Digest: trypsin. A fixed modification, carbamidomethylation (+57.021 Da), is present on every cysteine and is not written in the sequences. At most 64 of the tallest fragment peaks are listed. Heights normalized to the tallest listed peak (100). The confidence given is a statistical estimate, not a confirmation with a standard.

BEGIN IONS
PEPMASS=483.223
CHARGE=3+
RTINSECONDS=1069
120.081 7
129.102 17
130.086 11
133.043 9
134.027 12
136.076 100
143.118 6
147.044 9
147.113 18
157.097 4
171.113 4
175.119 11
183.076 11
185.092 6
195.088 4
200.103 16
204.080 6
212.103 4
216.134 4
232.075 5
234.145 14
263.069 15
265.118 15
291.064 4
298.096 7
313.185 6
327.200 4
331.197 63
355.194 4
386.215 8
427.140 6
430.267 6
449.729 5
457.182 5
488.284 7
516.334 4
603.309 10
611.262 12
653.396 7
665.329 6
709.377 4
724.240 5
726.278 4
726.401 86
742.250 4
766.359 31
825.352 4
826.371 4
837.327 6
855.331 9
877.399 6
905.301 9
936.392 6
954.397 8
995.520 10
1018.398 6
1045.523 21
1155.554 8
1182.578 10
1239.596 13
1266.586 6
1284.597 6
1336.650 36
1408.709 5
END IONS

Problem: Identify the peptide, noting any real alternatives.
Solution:
1) YQ(deam)CHEEGLVPSK, 0.98

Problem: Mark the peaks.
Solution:
129.102 y1-H2O+
130.086 y1-NH3+
133.043 imm(C(cam))
136.076 imm(Y)
147.113 y1+
157.097 y3-H2O++
216.134 y2-H2O+
234.145 y2+
265.118 a2+
313.185 y3-H2O+
331.197 y3+
427.140 Q(deam)CH internal
430.267 y4+
905.301 b7+
995.520 y9+
1018.398 b8+
1155.554 y10+
1266.586 y11-H2O+
1284.597 y11+

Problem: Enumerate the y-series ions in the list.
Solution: y1, y2, y3, y4, y9, y10 and y11.